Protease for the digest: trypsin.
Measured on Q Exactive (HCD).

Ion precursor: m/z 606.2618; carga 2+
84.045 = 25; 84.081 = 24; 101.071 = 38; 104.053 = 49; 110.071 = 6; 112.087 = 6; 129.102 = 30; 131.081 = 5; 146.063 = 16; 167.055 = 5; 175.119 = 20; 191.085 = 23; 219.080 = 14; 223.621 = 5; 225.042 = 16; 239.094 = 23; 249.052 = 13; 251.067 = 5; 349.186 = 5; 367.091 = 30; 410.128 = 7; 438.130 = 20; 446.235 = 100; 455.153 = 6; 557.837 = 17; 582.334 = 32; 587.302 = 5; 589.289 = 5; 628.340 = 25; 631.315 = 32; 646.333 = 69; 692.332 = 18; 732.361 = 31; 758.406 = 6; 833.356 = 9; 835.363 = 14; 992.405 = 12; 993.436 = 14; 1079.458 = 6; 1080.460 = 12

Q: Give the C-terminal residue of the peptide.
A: R, arginine.

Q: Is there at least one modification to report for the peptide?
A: None to report.

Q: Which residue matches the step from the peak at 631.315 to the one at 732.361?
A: Spacing 101.046 -> threonine (T), residue mass 101.048.

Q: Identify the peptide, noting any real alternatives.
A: MSGTCTGQPSSR
Posterior probability: 0.99
Also possible: nothing close

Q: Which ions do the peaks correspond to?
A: y1 at 175.119 | y3 at 349.186 | y4 at 446.235 | y6 at 631.315 | y7 at 732.361 | y8 at 835.363 | y10 at 993.436 | y11 at 1080.460 | b2 at 219.080 | a2 at 191.085 | Imm-Q-17 at 84.045 | Imm-Q at 101.071 | Imm-M at 104.053 | Imm-R-17 at 112.087

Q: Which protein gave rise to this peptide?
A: Partner and localizer of BRCA2 (PALB2, Q86YC2), residues 465 to 476.

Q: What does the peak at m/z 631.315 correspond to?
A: That's y6 at m/z 631.315, in other words the last 6 residues (GQPSSR), charge 1+.

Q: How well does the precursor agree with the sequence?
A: Theory gives m/z 606.2608; the error is then +1.6 ppm.